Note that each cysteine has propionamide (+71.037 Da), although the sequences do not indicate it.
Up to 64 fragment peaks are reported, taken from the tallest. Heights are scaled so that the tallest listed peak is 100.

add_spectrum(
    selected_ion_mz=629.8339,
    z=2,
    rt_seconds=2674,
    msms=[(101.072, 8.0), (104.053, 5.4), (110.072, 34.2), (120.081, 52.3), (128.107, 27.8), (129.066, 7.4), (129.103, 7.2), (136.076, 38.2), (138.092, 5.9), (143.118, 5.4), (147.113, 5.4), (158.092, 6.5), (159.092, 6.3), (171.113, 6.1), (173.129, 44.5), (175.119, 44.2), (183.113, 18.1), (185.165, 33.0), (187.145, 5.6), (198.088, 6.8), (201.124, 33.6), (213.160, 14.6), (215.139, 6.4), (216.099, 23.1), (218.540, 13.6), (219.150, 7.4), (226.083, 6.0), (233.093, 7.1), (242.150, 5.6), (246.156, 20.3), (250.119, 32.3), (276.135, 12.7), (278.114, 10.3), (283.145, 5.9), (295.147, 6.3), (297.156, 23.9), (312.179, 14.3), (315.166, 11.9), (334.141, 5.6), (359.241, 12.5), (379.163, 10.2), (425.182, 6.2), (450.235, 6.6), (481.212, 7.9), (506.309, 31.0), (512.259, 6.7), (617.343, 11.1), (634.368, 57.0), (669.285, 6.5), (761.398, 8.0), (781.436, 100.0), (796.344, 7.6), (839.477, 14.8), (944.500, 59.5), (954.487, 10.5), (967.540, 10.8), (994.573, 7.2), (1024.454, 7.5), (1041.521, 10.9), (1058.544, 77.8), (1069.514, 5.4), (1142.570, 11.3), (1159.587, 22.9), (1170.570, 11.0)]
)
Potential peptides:
1) VTNYFQFIAR (prob. 99%)
Mods: none; Elemental formula: C60H87N15O15; Calculated mass: 1257.6506 Da; Mass error: +2.1 ppm; Bonds covered: 9 of 9; Measured neutral mass: 1257.653 Da
Peak assignments: 175.119 -> y1 | 246.156 -> y2 | 359.241 -> y3 | 506.309 -> y4 | 634.368 -> y5 | 781.436 -> y6 | 944.500 -> y7 | 1058.544 -> y8 | 1159.587 -> y9 | 201.124 -> b2 | 315.166 -> b3 | 158.092 -> y1-NH3 | 617.343 -> y5-NH3 | 1041.521 -> y8-NH3 | 1142.570 -> y9-NH3 | 183.113 -> b2-H2O | 297.156 -> b3-H2O | 173.129 -> a2 | 198.088 -> int TN-H2O | 216.099 -> int TN | 250.119 -> int NY-CO | 276.135 -> int FQ | 278.114 -> int NY | 379.163 -> int TNY | 425.182 -> int NYF | 101.072 -> Imm-Q | 120.081 -> Imm-F | 136.076 -> Imm-Y

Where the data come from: The protease used was trypsin. The instrument was Q Exactive.